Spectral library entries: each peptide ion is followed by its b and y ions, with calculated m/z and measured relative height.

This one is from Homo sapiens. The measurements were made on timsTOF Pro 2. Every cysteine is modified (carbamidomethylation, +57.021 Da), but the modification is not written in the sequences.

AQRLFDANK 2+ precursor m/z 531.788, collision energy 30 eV
261.156; 55 [y2] | 332.193; 46 [y3] | 356.204; 100 [b3] |
447.220; 45 [y4] | 469.288; 42 [b4] | 594.288; 34 [y5] |
616.357; 18 [b5] | 707.372; 48 [y6] | 731.383; 62 [b6] |
802.421; 62 [b7] | 863.473; 5 [y7] | 916.464; 24 [b8]

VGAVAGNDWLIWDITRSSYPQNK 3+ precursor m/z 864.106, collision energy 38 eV
157.097; 60 [b2] | 228.134; 64 [b3] | 327.203; 16 [b4] |
398.240; 41 [b5] | 455.261; 57 [b6] | 860.954; 41 [y14(2+)] |
870.410; 20 [b9] | 953.994; 11 [y15(2+)] | 983.495; 34 [b10] |
1011.508; 31 [y16(2+)] | 1068.529; 60 [y17(2+)] | 1080.543; 52 [y9] |
1097.040; 39 [y18(2+)] | 1101.553; 56 [b20(2+)] | 1132.558; 100 [y19(2+)] |
1182.093; 44 [y20(2+)] | 1246.122; 42 [y22(2+)]

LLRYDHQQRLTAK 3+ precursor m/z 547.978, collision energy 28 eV
399.716; 78 [b6(2+)] | 422.754; 79 [y7(2+)] | 463.746; 39 [b7(2+)] |
491.283; 92 [y8(2+)] | 527.775; 5 [b8(2+)] | 588.383; 14 [y5] |
661.367; 67 [b5] | 662.368; 85 [b10(2+)] | 708.379; 100 [y11(2+)] |
712.891; 88 [b11(2+)] | 716.441; 57 [y6] | 748.410; 55 [b12(2+)] |
798.426; 46 [b6] | 844.500; 24 [y7] | 926.484; 43 [b7]

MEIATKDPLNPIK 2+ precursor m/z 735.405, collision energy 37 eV
260.197; 42 [y2] | 261.090; 94 [b2] | 357.250; 100 [y3] |
374.174; 34 [b3] | 445.212; 14 [b4] | 471.293; 26 [y4] |
546.259; 24 [b5] | 584.377; 14 [y5] | 674.354; 20 [b6] |
681.429; 72 [y6] | 789.381; 53 [b7] | 796.456; 60 [y7] |
924.551; 36 [y8] | 999.518; 34 [b9] | 1025.599; 46 [y9] |
1096.636; 55 [y10] | 1113.561; 58 [b10] | 1209.720; 18 [y11] |
1338.763; 26 [y12]

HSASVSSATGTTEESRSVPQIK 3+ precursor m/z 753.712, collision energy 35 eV
260.197; 59 [y2] | 383.167; 76 [b4] | 443.207; 79 [b10(2+)] |
482.236; 40 [b5] | 485.308; 61 [y4] | 493.731; 81 [b11(2+)] |
569.268; 17 [b6] | 671.409; 42 [y6] | 716.376; 70 [y13(2+)] |
845.934; 77 [y16(2+)] | 887.914; 77 [b18(2+)] | 938.984; 100 [y18(2+)] |
982.500; 75 [y19(2+)] | 1000.469; 99 [b20(2+)] | 1018.019; 48 [y20(2+)] |
1043.584; 37 [y9] | 1057.011; 61 [b21(2+)] | 1061.535; 41 [y21(2+)] |
1216.544; 43 [b13] | 1273.675; 46 [y11]

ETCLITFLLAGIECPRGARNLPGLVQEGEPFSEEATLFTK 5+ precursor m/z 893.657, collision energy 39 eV
504.212; 77 [b4] | 508.313; 84 [y4] | 617.296; 96 [b5] |
635.322; 100 [y11(2+)] | 680.398; 70 [y6] | 718.344; 77 [b6] |
809.440; 96 [y7] | 865.412; 52 [b7] | 938.483; 69 [y8] |
966.490; 77 [b17(2+)] | 978.496; 67 [b8] | 1025.515; 51 [y9] |
1091.581; 9 [b9] | 1231.632; 47 [y22(2+)] | 1270.659; 84 [b23(2+)] |
1584.743; 26 [y14]

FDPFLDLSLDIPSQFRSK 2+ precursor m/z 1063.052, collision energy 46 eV
507.224; 92 [b4] | 620.308; 87 [b5] | 735.335; 79 [b6] |
752.405; 64 [y6] | 848.419; 41 [b7] | 849.458; 65 [y7] |
935.451; 100 [b8] | 962.542; 45 [y8] | 1077.569; 34 [y9] |
1163.562; 62 [b10] | 1190.653; 21 [y10] | 1276.646; 60 [b11] |
1390.769; 53 [y12]

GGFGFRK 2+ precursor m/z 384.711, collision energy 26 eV
262.119; 4 [b3] | 303.214; 3 [y2] | 450.282; 23 [y3] |
507.304; 100 [y4] | 622.310; 33 [b6] | 654.372; 36 [y5] |
711.394; 37 [y6]